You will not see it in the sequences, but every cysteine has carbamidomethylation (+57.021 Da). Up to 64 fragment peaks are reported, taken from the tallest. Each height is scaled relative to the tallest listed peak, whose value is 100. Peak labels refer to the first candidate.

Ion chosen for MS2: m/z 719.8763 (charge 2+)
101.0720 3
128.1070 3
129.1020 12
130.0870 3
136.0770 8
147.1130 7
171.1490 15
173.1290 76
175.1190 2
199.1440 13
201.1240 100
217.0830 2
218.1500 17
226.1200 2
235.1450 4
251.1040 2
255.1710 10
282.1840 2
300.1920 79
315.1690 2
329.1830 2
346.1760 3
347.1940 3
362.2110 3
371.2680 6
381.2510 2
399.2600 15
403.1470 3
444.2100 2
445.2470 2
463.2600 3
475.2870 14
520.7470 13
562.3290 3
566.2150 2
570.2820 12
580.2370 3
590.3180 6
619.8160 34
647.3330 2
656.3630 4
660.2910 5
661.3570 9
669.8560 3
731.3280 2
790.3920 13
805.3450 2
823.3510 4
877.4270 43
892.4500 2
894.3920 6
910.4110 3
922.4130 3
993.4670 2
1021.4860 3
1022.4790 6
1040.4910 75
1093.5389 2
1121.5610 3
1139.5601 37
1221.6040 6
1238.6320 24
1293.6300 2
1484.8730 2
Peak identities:
201.1240 → b2
300.1920 → b3
173.1290 → a2
1040.4910 → y9
877.4270 → y8
1139.5601 → y10
619.8160 → y11²⁺
1238.6320 → y11
218.1500 → y2
399.2600 → b4
171.1490 → VV-CO internal
475.2870 → y4
790.3920 → y7
199.1440 → VV internal
520.7470 → y9²⁺
570.2820 → y10²⁺
129.1020 → y1-H2O
661.3570 → y6
136.0770 → imm Y
147.1130 → y1
1022.4790 → y9-H2O
371.2680 → a4
590.3180 → y5
1221.6040 → b11
347.1940 → y3
130.0870 → y1-NH3
403.1470 → SEAD internal
1121.5610 → y10-H2O
562.3290 → b5
362.2110 → VVY internal
444.2100 → EADK internal
329.1830 → y3-H2O
217.0830 → SE internal
315.1690 → ADK internal
251.1040 → YS internal
381.2510 → b4-H2O
282.1840 → b3-H2O
Hits:
#1 TVVVYSEADKEAK 99%
Molecular formula: C63H103N15O23
Calculated monoisotopic mass: 1437.7351 Da
Mass error: +2.0 ppm
Matched intensity: 89%
Protein match: Biotin carboxylase (accC, A0AAW9D415)

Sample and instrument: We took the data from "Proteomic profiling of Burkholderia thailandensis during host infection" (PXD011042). Species in the dataset: Homo sapiens and Burkholderia thailandensis. Experimental condition: extract: total lysate (input); fraction: gel band 10. Cleavage enzyme: trypsin. Instrument: Q Exactive.